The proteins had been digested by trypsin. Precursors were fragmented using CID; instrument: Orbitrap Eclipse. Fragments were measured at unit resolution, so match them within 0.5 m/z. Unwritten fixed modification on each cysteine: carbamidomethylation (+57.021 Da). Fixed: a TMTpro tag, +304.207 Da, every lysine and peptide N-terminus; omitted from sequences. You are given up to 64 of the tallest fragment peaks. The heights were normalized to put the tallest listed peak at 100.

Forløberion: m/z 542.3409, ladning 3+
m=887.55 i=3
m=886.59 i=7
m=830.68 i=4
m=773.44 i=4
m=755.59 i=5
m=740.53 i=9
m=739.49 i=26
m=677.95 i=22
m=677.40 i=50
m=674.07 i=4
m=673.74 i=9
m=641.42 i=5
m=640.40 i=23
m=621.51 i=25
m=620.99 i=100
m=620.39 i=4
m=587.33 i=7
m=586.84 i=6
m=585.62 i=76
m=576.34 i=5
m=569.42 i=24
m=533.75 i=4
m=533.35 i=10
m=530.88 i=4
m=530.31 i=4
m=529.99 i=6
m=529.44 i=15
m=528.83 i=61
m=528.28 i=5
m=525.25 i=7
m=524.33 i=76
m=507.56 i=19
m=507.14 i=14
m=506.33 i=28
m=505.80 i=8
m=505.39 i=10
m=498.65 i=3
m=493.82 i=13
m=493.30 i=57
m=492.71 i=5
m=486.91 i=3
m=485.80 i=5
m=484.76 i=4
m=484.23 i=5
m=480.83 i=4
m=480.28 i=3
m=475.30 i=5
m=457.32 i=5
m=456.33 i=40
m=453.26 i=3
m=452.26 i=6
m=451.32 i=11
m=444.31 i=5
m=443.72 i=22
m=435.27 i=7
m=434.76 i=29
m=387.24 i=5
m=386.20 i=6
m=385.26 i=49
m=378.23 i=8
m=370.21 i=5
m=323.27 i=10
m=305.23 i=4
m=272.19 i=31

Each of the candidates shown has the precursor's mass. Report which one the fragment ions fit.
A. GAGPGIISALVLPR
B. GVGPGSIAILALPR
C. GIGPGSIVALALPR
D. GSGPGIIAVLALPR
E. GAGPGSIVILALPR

It is C, GIGPGSIVALALPR.

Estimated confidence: 0.99
Explained peaks: 620.99 = b11^2+, 585.62 = b10^2+, 528.83 = b9^2+, 493.30 = b8^2+, 677.40 = b12^2+, 385.26 = y3, 456.33 = y4, 272.19 = y2, 434.76 = b7-H2O^2+, 739.49 = y7, 569.42 = y5, 640.40 = y6, 443.72 = b7^2+, 740.53 = y7 isotope, 886.59 = b7, 386.20 = y3 isotope, 475.30 = b2, 641.42 = y6 isotope, 370.21 = y7^2+, 773.44 = b6, 887.55 = b7 isotope